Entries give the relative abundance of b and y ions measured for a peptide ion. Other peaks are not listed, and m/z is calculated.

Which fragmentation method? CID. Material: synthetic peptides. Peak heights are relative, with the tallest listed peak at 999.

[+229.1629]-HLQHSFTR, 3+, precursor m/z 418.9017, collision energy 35
(388.196,999) y6++,(510.267,639) y4+,(608.372,480) b3+,(304.690,350) b3++,(647.326,340) y5+,(324.167,320) y5++
(367.229,290) b1+,(480.313,290) b2+,(373.219,170) b4++,(423.235,100) y3+,(444.738,70) y7++,(175.119,60) y1+
(540.793,50) b7++,(490.269,30) b6++,(240.660,20) b2++,(276.167,20) y2+,(775.385,10) y6+

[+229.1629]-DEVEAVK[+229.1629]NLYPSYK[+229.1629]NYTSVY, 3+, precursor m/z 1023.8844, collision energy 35
(810.456,999) b10++,(728.924,689) b9++,(1450.742,509) y10+,(672.382,490) b8++,(1456.841,240) b9+,(902.498,160) b12++
(858.982,130) b11++,(702.351,110) b4+,(1184.651,110) y16++,(1613.805,100) y11+,(615.361,90) b7++,(773.388,90) b5+
(1298.707,90) y18++,(474.240,80) b2+,(872.456,80) b6+,(1363.228,80) y19++,(920.970,70) y13++,(1619.905,70) b10+
(573.308,50) b3+,(1103.593,50) y7+,(1353.689,50) y9+,(345.197,40) b1+,(1099.599,40) y14++,(1249.173,40) y17++
(984.030,30) b13++,(1149.133,30) y15++,(1162.659,30) b14++,(1266.657,30) y8+,(1343.757,30) b8+,(725.874,20) y10++
(1219.680,20) b15++,(1229.714,20) b7+,(1301.212,20) b16++,(1726.889,20) y12+,(1840.932,20) y13+,(807.406,10) y11++

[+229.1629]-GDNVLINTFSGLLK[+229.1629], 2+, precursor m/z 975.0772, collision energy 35
(1108.656,999) y8+,(728.414,899) b5+,(841.498,829) b6+,(1221.740,589) y9+,(1334.824,539) y10+,(615.330,500) b4+
(1547.936,500) y12+,(402.219,450) b2+,(746.497,390) y5+,(376.276,360) y1+,(1573.879,360) b13+,(489.360,290) y2+
(516.262,280) b3+,(955.541,280) b7+,(1460.795,280) b12+,(994.613,270) y7+,(659.465,260) y4+,(893.566,260) y6+
(1203.657,170) b9+,(1290.689,150) b10+,(1056.589,140) b8+,(1433.893,120) y11+,(602.444,100) y3+,(1347.711,100) b11+
(1662.963,30) y13+,(287.192,20) b1+

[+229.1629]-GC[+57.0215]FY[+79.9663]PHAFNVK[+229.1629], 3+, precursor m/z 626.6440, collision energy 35
(536.220,999) b6++,(571.738,639) b7++,(736.456,639) y4+,(594.291,529) b3+,(807.493,480) y5+,(589.387,390) y3+
(837.320,340) b4+,(376.276,330) y1+,(751.828,210) b10++,(702.294,200) b9++,(475.344,190) y2+,(645.272,150) b8++
(521.306,110) y7++,(447.222,50) b2+,(472.779,30) y6++,(944.552,30) y6+,(1071.432,30) b6+,(934.373,20) b5+
(1041.604,20) y7+,(287.192,10) b1+,(796.370,10) y10++

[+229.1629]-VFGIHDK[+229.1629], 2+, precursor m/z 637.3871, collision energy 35
(376.276,999) y1+,(898.498,789) b6+,(628.362,569) y3+,(945.536,490) y6+,(798.467,270) y5+,(533.328,260) b3+
(491.303,240) y2+,(329.239,230) b1+,(646.413,190) b4+,(476.307,170) b2+,(473.271,150) y6++,(783.471,130) b5+
(741.446,80) y4+,(399.737,10) y5++,(449.753,10) b6++

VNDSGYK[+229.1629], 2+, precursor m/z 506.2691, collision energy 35
(376.276,999) y1+,(596.361,609) y3+,(798.419,549) y5+,(539.339,450) y2+,(683.393,410) y4+,(636.262,270) b6+
(329.146,210) b3+,(416.178,210) b4+,(456.735,180) y6++,(214.119,170) b2+,(473.199,170) b5+,(399.713,110) y5++
(912.462,10) y6+

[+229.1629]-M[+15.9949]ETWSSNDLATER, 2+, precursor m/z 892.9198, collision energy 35
(589.330,999) y5+,(1196.509,500) b8+,(818.400,166) y7+,(992.464,166) y9+,(1178.544,166) y10+,(1279.591,166) y11+

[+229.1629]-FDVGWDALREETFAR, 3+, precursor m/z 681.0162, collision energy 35
(775.392,999) y13++,(546.793,969) y9++,(949.462,629) b6+,(492.266,410) b2+,(933.965,390) b14++,(774.388,220) b11++
(494.272,180) y4+,(752.357,160) y6+,(648.355,150) b4+,(898.446,150) b13++,(832.905,120) y14++,(591.334,100) b3+
(623.315,100) y5+,(824.912,100) b12++,(645.346,80) b9++,(834.435,80) b5+,(1020.499,80) b7+,(709.867,70) b10++
(725.857,60) y12++,(1021.543,50) y8+,(377.239,40) b1+,(604.307,40) y10++,(511.275,30) y8++,(376.682,20) y6++
(393.224,20) y3+,(454.733,20) y7++,(1092.580,20) y9+,(1133.583,20) b8+,(697.347,10) y11++,(908.458,10) y7+

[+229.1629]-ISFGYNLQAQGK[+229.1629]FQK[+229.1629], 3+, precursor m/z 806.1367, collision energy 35
(1037.578,999) y14++,(920.528,330) y12++,(1021.067,300) b14++,(883.504,290) b12++,(994.062,250) y13++,(632.893,230) y7++
(1065.682,230) y5+,(911.482,220) b6+,(651.403,190) y3+,(533.345,180) y5++,(597.374,160) y6++,(696.922,140) y8++
(343.254,130) b1+,(753.464,130) y9++,(376.276,120) y1+,(504.334,120) y2+,(1152.625,120) b8+,(1024.567,110) b7+
(1264.778,110) y7+,(634.376,100) b4+,(1193.741,100) y6+,(430.286,90) b2+,(797.440,90) b5+,(892.017,90) y11++
(577.355,80) b3+,(957.038,80) b13++,(1351.721,80) b10+,(1223.662,70) b9+,(1008.661,40) y4+,(1392.836,40) y8+
(810.485,20) y10++,(1408.742,20) b11+,(1505.920,10) y9+